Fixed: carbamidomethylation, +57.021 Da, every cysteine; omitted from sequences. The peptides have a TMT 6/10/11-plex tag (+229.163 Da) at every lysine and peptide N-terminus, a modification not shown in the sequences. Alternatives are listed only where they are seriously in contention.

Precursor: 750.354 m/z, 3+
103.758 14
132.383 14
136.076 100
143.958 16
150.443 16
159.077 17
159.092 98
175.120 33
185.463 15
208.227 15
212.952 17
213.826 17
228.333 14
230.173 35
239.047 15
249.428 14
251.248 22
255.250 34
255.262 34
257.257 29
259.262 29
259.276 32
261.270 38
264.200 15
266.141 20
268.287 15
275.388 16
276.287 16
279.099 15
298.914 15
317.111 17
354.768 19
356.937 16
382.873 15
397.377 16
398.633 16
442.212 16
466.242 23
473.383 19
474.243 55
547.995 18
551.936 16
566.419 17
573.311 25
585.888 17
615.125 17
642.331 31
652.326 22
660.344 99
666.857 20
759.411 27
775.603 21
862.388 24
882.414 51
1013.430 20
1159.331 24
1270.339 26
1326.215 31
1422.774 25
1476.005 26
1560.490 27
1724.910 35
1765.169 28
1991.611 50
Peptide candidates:
  EDVSVYDGSWTEWYQR [probable]
Modified residues: only the fixed ones | Formula: C99[13C]4H142N23[15N]O33 | Monoisotopic mass: 2248.0276 Da | Bonds covered: 8 of 15 | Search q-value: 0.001 | From protein: Sulfurtransferase (MGAL_10B073610, A0A8B6CUX0) | Position in protein: 266-281 | Organism: Mytilus galloprovincialis | Residues whose order the peaks leave open: E1-D2, Y6-W10, T11-E12, Y14-Q15
Annotation:
imm. Y	136.076
b4	660.344
imm. W	159.092
b2	474.243
y6	882.414
tag ion	230.173
y1	175.120
b4-H2O	642.331
b5	759.411
b3	573.311
y3	466.242
y4	652.326

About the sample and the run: Sample species: Mytilus galloprovincialis. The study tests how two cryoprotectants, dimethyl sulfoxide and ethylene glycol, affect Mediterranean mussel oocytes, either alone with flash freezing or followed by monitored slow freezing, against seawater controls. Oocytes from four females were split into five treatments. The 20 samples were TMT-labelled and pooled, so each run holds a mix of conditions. Recorded for this sample: material: oocytes; multiplexed conditions: seawater control, DMSO 1.5 M, ethylene glycol 1.5 M, each cryoprotectant with flash freezing or monitored slow freezing; fraction: 3. Digest: trypsin. Spectra were acquired on LTQ Orbitrap Elite.